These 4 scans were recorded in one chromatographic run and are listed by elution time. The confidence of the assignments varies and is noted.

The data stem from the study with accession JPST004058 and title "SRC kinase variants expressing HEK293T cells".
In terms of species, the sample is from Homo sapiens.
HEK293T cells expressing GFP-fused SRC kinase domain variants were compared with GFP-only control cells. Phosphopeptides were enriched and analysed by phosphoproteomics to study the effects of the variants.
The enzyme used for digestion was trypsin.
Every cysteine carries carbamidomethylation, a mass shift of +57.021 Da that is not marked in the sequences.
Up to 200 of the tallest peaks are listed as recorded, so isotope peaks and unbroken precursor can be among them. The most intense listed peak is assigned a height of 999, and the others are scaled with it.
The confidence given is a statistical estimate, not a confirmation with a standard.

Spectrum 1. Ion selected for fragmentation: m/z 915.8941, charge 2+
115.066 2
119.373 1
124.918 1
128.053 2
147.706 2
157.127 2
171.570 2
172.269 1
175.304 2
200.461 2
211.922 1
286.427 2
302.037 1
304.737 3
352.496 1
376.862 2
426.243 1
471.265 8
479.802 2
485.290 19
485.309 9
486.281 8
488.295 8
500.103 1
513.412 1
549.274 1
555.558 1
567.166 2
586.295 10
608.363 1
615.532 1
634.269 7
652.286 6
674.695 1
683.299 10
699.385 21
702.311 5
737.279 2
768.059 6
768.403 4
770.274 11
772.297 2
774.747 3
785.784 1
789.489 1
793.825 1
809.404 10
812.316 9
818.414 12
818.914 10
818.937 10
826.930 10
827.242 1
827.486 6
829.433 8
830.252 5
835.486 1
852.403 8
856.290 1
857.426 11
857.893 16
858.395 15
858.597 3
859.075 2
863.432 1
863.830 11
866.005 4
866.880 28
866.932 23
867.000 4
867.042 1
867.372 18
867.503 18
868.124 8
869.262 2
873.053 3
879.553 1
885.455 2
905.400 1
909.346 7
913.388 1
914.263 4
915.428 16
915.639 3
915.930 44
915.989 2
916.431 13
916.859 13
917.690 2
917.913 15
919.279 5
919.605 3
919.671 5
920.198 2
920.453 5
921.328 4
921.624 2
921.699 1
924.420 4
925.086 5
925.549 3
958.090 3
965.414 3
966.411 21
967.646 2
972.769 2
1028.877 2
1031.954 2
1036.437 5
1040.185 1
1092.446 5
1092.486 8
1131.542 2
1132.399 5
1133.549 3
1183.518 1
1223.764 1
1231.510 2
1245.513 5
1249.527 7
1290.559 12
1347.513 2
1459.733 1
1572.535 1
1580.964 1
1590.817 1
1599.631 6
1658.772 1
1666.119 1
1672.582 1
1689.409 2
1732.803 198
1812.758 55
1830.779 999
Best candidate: RVTNDIS[Phospho]PESS[Phospho]PGVGR, weak; else RVTNDIS[Phospho]PES[Phospho]SPGVGR, very weak
The site of the modification is ambiguous.
Peak assignments for the first candidate: y5 (485.290), y6 (652.286), y9 (965.414), y10 (1132.399), y11 (1245.513), b4 (471.265), b5 (586.295), b6 (699.385), b9 (1092.486), b14 (1599.631), y6-18 (634.269), b7-98 (768.403), precursor (1830.779)

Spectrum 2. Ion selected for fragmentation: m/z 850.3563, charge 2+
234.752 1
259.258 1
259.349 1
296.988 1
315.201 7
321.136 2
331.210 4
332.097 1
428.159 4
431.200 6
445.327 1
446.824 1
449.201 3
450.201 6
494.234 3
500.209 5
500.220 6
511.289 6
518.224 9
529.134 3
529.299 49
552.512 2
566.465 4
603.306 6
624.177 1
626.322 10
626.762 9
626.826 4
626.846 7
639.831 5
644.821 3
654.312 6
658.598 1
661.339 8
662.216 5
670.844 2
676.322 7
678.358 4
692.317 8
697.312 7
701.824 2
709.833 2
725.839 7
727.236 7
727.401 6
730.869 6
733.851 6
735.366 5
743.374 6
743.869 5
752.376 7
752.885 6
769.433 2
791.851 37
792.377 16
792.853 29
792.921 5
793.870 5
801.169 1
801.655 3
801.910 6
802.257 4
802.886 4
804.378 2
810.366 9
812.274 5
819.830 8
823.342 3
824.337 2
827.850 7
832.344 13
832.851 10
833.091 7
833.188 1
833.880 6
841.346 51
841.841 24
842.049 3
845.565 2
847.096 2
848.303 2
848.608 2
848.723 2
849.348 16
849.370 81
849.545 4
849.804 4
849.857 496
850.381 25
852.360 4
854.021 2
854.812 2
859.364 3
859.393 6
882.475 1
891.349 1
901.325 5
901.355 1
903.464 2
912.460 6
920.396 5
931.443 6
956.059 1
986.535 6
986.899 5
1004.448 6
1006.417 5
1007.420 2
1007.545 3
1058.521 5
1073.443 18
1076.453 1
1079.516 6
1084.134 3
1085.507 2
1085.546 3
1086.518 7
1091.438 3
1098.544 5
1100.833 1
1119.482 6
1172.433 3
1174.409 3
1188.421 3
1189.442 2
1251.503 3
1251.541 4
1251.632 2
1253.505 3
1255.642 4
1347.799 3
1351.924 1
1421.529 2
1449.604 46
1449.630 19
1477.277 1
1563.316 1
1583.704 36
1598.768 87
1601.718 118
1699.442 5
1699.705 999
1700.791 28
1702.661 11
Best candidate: YSPTS[Phospho]PKYS[Phospho]PTSPK, very weak; else YSPTSPKY[Phospho]S[Phospho]PTSPK, very weak
The site of the modification is ambiguous.
Peak assignments for the first candidate: y5 (529.299), y7 (859.364), y8^2 (494.234), y10 (1251.503), y12 (1449.604), b4 (449.201), b7 (841.346), y5-18 (511.289), y9-98 (986.535), y12-98^2 (676.322), b4-18 (431.200), b5-98 (518.224), b7-98 (743.374), b7-18 (823.342), b9-98 (1073.443), precursor (1699.705)

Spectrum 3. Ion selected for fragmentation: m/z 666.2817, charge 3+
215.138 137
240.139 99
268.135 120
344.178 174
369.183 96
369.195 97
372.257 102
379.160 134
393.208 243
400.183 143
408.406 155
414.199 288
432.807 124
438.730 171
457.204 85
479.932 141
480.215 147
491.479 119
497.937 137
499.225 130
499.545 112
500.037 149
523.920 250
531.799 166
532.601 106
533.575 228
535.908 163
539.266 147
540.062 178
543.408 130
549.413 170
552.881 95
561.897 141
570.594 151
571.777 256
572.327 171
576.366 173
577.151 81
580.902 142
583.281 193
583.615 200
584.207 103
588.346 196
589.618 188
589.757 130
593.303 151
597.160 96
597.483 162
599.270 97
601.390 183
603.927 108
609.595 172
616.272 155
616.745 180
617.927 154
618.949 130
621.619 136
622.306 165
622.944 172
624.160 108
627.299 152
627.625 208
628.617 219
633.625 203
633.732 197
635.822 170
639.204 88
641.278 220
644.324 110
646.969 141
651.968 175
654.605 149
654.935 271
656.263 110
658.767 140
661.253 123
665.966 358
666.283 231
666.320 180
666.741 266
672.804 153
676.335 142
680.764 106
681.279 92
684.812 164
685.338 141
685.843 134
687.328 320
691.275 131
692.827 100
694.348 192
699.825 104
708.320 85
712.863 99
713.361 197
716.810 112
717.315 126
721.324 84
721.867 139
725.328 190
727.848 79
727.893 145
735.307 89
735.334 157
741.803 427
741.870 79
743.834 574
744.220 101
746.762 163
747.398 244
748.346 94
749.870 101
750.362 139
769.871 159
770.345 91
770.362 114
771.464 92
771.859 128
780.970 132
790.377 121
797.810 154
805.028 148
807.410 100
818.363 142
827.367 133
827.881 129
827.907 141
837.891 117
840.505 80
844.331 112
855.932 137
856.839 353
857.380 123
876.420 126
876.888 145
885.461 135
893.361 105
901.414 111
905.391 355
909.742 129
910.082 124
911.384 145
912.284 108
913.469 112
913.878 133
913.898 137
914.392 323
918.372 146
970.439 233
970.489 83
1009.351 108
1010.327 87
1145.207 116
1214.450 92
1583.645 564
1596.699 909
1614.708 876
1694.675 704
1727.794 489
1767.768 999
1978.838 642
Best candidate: GNIETTS[Phospho]EDGQVFS[Phospho]PKK, strong; else GNIETT[Phospho]SEDGQVFS[Phospho]PKK, very weak
The site of the modification is ambiguous.
Share of listed intensity explained: 21%; From protein: Zinc finger CCCH domain-containing protein 13 (ZC3H13, Q5T200); Species: Homo sapiens
Peak assignments for the first candidate: y3 (372.257), y4 (539.266), y6^2 (393.208), y7 (913.469), y8 (970.489), y11^2 (691.275), y12^2 (741.803), y13 (1583.645), y14^2 (856.839), b4 (414.199), y5-98 (588.346), y12-98^2 (692.827), y14-98 (1614.708), y14-18 (1694.675), y15-98 (1727.794), b3-17 (268.135), b6-17 (599.270), b9-18 (1009.351), b9-17 (1010.327), b16-98^2 (876.888), precursor-98^3 (633.625), precursor^3 (666.283), int DGQV (400.183)

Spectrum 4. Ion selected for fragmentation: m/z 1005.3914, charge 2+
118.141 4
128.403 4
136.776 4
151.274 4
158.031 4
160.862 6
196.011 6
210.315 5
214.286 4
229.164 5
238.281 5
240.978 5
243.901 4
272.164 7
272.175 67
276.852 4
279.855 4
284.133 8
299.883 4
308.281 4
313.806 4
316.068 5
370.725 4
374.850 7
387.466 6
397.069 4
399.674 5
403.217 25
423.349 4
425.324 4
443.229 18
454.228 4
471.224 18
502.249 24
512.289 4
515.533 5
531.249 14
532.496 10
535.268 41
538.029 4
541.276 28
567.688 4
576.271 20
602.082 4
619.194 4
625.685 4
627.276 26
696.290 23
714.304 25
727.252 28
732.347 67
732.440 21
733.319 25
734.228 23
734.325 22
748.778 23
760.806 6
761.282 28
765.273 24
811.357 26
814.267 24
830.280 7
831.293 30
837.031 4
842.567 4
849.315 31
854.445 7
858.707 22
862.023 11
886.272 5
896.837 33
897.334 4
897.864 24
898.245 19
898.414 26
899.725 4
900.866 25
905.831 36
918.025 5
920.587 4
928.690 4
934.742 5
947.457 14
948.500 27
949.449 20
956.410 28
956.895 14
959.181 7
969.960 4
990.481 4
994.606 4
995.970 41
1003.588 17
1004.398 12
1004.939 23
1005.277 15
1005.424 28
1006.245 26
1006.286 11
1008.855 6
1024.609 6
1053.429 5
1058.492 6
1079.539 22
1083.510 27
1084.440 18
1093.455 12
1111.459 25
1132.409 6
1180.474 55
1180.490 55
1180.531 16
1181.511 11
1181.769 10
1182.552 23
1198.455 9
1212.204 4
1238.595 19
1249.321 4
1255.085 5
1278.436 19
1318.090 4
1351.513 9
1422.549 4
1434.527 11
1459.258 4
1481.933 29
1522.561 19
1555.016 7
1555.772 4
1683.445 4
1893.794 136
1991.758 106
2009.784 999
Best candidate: SLNSSSSS[Phospho]PPSS[Phospho]PTMMPR, weak; else SLNSSSS[Phospho]SPPSS[Phospho]PTMMPR, very weak; else SLNSSSSS[Phospho]PPS[Phospho]SPTMMPR, very weak; else SLNSSSS[Phospho]SPPS[Phospho]SPTMMPR, very weak
The site of the modification is ambiguous.
From protein: Mitogen-activated protein kinase kinase kinase 21 (MAP3K21, Q5TCX8); Species: Homo sapiens
Peak assignments for the first candidate: y2 (272.175), y3 (403.217), y6 (732.347), y10 (1180.490), y12 (1434.527), y13^2 (761.282), b6 (576.271), b12 (1278.436), y16-17^2 (896.837), b5-18 (471.224), b12-98 (1180.474), precursor-98^2 (956.410), precursor (2009.784), y16-17^2+i (897.334)